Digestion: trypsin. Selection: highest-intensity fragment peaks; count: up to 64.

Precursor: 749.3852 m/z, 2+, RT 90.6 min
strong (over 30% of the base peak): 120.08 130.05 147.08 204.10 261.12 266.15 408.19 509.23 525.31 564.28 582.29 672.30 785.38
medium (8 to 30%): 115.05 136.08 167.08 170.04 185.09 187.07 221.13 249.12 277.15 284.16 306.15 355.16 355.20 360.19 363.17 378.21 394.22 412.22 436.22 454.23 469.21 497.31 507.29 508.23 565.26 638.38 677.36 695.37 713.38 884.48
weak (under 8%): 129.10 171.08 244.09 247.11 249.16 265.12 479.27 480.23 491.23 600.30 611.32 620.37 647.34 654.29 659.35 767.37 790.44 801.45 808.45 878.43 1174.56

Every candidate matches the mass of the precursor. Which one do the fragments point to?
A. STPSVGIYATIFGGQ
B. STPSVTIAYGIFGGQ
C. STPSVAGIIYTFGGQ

C

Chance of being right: 0.99
Marked peaks: imm(F) = 120.08; y1-NH3 = 130.05; imm(Y) = 136.08; y1 = 147.08; PS-H2O internal = 167.08; b2-H2O = 171.08; PS internal = 185.09; y2-NH3 = 187.07; y2 = 204.10; TF-CO internal = 221.13; y3-NH3 = 244.09; YT-H2O internal = 247.11; TF internal = 249.12; IY-CO internal = 249.16; y3 = 261.12; YT internal = 265.12; PSV-H2O internal = 266.15; IY internal = 277.15; PSV internal = 284.16; TFG internal = 306.15; b4-H2O = 355.16; TFGG internal = 363.17; y4 = 408.19; b5-H2O = 454.23; YTFG internal = 469.21; y5-H2O = 491.23; y5 = 509.23; PSVAGI internal = 525.31; b7-H2O = 582.29; b7 = 600.30; y6-H2O = 654.29; y6 = 672.30; b8-H2O = 695.37; b8 = 713.38; y7-H2O = 767.37; y7 = 785.38; b9-H2O = 808.45